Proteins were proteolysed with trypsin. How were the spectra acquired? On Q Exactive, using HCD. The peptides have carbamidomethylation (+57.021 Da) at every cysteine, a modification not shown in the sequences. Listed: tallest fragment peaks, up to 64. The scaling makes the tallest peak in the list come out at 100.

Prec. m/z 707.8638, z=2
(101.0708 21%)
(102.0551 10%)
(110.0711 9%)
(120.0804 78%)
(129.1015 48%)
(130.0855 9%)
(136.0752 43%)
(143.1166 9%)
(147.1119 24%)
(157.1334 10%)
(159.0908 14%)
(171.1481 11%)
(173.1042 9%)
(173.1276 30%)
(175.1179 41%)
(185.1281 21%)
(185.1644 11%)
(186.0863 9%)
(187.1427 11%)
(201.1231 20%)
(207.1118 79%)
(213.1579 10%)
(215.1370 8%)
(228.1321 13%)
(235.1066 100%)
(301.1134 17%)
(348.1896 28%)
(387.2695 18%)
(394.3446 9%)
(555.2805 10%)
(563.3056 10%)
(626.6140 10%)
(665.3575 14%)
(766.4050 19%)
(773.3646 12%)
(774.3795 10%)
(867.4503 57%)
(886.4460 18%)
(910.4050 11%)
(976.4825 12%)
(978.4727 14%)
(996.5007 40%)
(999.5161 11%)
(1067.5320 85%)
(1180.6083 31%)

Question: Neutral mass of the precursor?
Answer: 1413.713 Da. Working: subtract the proton mass 1.00728 from the m/z, then multiply by 2.

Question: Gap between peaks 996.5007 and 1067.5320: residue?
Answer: The gap equals 71.0313 and corresponds to alanine (A), which has a residue mass of 71.0371.

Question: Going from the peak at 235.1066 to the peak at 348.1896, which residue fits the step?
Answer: A residue mass of 113.0841, that of leucine or isoleucine (L/I), matches the observed gap of 113.0830.

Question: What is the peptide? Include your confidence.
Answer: SFIAETTYDIVR - secure

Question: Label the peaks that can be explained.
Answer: 102.0551 [imm(E)] | 120.0804 [imm(F)] | 136.0752 [imm(Y)] | 157.1334 [IA-CO internal] | 175.1179 [y1] | 185.1281 [IA internal] | 185.1644 [IV-CO internal] | 207.1118 [a2] | 213.1579 [IV internal] | 235.1066 [b2] | 348.1896 [b3] | 387.2695 [y3] | 665.3575 [y5] | 766.4050 [y6] | 867.4503 [y7] | 996.5007 [y8] | 1067.5320 [y9] | 1180.6083 [y10]